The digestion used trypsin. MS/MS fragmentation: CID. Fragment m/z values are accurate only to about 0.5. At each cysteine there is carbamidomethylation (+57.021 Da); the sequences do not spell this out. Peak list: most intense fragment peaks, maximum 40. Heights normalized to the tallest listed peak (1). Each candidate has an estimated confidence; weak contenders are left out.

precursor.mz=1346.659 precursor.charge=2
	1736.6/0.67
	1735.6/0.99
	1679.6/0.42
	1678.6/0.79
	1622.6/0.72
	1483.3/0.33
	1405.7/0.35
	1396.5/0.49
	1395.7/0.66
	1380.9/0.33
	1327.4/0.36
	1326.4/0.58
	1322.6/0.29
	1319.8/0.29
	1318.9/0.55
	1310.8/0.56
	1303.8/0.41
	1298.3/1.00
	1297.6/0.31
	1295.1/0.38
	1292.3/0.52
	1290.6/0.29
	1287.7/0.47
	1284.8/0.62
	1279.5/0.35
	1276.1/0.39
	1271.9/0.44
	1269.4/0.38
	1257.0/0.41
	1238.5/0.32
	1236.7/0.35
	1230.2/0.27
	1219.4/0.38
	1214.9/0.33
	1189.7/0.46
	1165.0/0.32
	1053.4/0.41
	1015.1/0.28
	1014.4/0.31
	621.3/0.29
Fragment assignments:
mz,ion
621.3,y4
1298.3,y10
1395.7,y11
1678.6,y14
1735.6,y15
1014.4,b10
1297.6,b13
1053.4,b11-H2O
1396.5,y11 M+1
1679.6,y14 M+1
1736.6,y15 M+1
Putative IDs:
* TGVSALELWGGPEPGTQLYDWPYR 60%
* something else 40%